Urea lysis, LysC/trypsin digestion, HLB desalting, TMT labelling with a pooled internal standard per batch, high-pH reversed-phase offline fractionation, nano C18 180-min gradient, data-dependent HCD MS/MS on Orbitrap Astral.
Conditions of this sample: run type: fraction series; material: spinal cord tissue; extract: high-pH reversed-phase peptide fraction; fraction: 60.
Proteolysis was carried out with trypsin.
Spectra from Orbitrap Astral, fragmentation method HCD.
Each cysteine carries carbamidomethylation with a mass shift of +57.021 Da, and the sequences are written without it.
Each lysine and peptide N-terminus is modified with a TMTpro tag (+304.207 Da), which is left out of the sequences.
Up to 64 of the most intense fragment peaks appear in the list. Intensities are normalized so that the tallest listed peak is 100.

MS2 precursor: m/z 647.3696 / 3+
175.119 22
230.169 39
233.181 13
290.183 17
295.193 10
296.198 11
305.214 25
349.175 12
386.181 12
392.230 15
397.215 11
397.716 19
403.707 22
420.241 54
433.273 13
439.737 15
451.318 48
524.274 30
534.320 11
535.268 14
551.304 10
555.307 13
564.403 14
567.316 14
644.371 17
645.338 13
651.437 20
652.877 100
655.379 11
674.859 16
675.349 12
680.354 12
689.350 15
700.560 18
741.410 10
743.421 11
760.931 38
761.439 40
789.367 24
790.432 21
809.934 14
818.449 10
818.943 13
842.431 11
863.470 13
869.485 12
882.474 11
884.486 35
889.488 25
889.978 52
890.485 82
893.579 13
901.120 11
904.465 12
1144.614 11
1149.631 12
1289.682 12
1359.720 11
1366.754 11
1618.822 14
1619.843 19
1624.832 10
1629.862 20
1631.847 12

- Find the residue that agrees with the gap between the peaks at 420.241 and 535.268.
  The gap comes to 115.027. The residue that fits is aspartate (D), residue mass 115.027.

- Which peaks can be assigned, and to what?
  b1 420.241
y1 451.318
y10++ M+1 761.439
y10++ 760.931
b6++ 524.274
tag ion 305.214
b4-NH3 789.367
b4++ 403.707
y3 651.437
y2 564.403
b2 535.268
b8++ 645.338
y5 893.579
b8 1289.682

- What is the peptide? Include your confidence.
  DDRDLQIESLK, almost certain, 99%

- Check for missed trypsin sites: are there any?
  Cleavage did not occur after R3; the total is 1.

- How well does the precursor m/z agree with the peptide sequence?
  The calculated m/z is 647.3697, so the error is -0.1 ppm.

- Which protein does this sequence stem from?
  Huntingtin-interacting protein 1-related protein (HIP1R, O75146), residues 350 to 360.